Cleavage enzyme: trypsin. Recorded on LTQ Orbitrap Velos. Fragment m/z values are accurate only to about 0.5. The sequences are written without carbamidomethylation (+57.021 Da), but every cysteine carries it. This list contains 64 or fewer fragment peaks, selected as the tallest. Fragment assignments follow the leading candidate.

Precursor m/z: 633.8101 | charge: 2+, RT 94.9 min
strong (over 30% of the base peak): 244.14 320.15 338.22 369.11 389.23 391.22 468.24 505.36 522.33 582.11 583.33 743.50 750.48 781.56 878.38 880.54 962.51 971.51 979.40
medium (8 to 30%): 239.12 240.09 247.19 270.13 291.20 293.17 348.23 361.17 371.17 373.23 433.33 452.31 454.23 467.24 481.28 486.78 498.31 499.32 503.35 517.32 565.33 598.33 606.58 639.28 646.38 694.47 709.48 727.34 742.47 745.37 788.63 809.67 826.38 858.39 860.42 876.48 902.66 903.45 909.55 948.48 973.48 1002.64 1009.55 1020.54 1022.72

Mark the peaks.
b3-H2O = 270.13; a4 = 361.17; b4-H2O = 371.17; y3-H2O = 373.23; b4 = 389.23; y3 = 391.22; b5-H2O = 499.32; b5 = 517.32; y4 = 522.33; b6 = 646.38; b7-H2O = 727.34; b7 = 745.37; y6 = 750.48; b8-H2O = 858.39; y7-H2O = 860.42; b8 = 876.48; y7 = 878.38; y8 = 979.40

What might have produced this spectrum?
#1 SSLTQEVMSER	0.99

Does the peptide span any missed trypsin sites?
It has none.

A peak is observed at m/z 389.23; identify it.
m/z 389.23 represents b4, namely the first 4 residues (SSLT), charge 1+.

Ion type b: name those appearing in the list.
b4, b5, b6, b7 and b8.